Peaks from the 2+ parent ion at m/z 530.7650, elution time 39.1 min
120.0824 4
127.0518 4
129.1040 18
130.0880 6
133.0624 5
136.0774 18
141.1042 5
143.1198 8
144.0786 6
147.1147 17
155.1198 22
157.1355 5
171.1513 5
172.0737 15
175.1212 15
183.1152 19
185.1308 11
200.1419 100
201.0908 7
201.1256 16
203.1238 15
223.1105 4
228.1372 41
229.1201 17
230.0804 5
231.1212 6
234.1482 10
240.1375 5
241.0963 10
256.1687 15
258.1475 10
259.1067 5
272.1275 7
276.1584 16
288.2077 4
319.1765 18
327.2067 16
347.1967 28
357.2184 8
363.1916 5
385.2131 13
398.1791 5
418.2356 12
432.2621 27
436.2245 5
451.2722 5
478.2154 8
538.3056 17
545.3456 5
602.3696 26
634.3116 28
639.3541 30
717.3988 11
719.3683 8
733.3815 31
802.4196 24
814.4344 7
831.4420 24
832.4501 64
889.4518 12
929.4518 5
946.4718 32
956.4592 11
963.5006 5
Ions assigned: 175.1212: y1+; 288.2077: y2+; 451.2722: y3+; 538.3056: y4+; 639.3541: y5+; 802.4196: y6+; 889.4518: y7+; 946.4718: y8+; 172.0737: b2+; 259.1067: b3+; 436.2245: y7-H2O++; 929.4518: y8-NH3+; 241.0963: b3-H2O+; 144.0786: a2+; 136.0774: imm(Y)
Best match: NGSYTSYLR (99%)
Monoisotopic mass: 1059.4985 Da
Error: +15.9 ppm
Share of listed intensity explained: 21%
Bonds covered: 8 of 8
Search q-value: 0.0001
Measured neutral mass: 1059.515 Da
Looks chimeric with: IDNDGILGSR [z=2] - 229.1201: b2+; 319.1765: y3+; 432.2621: y4+; 545.3456: y5+; 602.3696: y6+; 717.3988: y7+; 831.4420: y8+

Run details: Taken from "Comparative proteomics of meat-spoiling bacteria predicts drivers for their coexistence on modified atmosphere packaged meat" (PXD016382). Digestion enzyme: trypsin. Peptides were fragmented with HCD and the spectra were recorded on Q Exactive HF-X.